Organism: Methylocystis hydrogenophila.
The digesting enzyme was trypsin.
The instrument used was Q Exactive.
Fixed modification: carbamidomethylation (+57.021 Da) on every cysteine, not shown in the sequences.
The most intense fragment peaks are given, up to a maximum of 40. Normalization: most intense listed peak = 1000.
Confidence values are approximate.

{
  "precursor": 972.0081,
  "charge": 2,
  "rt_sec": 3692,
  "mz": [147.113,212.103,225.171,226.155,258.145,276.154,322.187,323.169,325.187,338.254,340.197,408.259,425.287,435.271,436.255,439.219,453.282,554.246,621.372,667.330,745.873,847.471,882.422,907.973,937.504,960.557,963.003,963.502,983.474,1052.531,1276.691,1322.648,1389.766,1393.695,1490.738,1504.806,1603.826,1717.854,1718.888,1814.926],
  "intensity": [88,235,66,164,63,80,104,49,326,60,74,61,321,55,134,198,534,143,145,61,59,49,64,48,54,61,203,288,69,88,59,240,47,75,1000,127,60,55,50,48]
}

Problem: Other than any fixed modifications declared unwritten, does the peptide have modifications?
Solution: The answer is no.

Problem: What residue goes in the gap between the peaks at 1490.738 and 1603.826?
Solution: For a gap of 113.088, the match is leucine or isoleucine (L/I), with residue mass 113.084.

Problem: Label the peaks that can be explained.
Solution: y1 = 147.113, y2 = 276.154, y3 = 439.219, y4 = 554.246, y5 = 667.330, y7 = 882.422, y8 = 983.474, y11 = 1322.648, y12 = 1393.695, y13 = 1490.738, y13²⁺ = 745.873, y14 = 1603.826, y15 = 1717.854, y16 = 1814.926, y16²⁺ = 907.973, b2 = 226.155, b3 = 340.197, b4 = 453.282, b6 = 621.372, b8 = 847.471, b9 = 960.557, b12 = 1276.691, b13 = 1389.766, b14 = 1504.806, y2-H2O = 258.145, b3-H2O = 322.187, b3-NH3 = 323.169, b4-H2O = 435.271, b4-NH3 = 436.255, a4 = 425.287, parent-H2O²⁺ = 963.003, parent-NH3²⁺ = 963.502, int. PN = 212.103, int. PNI = 325.187

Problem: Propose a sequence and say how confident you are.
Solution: KPNIPAPEITSQIDYEK (firm)

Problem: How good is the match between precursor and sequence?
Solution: Calculation gives m/z 972.0097, hence an error of -1.6 ppm.

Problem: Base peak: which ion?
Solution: m/z 1490.738 is due to y13, that is, the last 13 residues (PAPEITSQIDYEK), charge 1+.

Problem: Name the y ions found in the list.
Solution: y1, y2, y3, y4, y5, y7, y8, y11, y12, y13, y14, y15 and y16.

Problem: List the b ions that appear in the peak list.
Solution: b2, b3, b4, b6, b8, b9, b12, b13 and b14.